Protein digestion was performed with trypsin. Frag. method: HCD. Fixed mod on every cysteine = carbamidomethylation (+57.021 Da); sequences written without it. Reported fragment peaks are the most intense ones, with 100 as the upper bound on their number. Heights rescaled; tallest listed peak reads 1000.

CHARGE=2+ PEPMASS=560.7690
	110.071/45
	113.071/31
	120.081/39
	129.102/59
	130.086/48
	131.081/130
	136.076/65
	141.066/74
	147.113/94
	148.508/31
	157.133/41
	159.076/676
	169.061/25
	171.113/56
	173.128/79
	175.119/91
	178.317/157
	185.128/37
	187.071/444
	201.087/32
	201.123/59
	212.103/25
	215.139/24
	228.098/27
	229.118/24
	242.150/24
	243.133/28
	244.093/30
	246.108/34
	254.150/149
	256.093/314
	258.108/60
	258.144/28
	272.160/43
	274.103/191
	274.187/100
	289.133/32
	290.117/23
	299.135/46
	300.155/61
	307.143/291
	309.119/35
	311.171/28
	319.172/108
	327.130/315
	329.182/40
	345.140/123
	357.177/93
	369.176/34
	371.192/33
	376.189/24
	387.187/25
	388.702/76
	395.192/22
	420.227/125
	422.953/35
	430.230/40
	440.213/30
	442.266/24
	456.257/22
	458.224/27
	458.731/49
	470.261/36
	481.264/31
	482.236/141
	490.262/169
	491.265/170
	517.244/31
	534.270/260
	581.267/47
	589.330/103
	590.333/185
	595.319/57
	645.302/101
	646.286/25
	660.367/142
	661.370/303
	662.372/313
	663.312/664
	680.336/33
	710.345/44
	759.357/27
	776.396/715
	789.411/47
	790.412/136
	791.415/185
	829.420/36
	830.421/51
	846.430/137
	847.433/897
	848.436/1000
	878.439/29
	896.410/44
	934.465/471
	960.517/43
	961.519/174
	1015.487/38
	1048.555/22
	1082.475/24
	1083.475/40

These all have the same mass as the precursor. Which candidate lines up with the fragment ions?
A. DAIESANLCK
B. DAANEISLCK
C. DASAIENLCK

C, DASAIENLCK. The matched b and y ions number 7 for A, 6 for B and 13 for C.

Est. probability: 99%
Peaks accounted for: 147.113 is y1, 307.143 is y2, 420.227 is y3, 534.270 is y4, 663.312 is y5, 776.396 is y6, 388.702 is y6++, 847.433 is y7, 934.465 is y8, 187.071 is b2, 274.103 is b3, 345.140 is b4, 458.224 is b5, 129.102 is y1-H2O, 130.086 is y1-NH3, 289.133 is y2-H2O, 290.117 is y2-NH3, 517.244 is y4-NH3, 645.302 is y5-H2O, 646.286 is y5-NH3, 829.420 is y7-H2O, 458.731 is y8-H2O++, 169.061 is b2-H2O, 256.093 is b3-H2O, 327.130 is b4-H2O, 440.213 is b5-H2O, 159.076 is a2, 246.108 is a3, 430.230 is a5, 157.133 is internal AI-CO, 185.128 is internal AI, 215.139 is internal IE-CO, 243.133 is internal IE, 244.093 is internal EN, 357.177 is internal IEN, 470.261 is internal IENL
Further peaks fit a co-eluting peptide: ASLGEAVSEVR, 2+, precursor 559.30. Ions: 175.119 is y1, 272.160 is b3, 274.187 is y2, 329.182 is b4, 490.262 is y4, 589.330 is y5, 660.367 is y6, 789.411 is y7, 846.430 is y8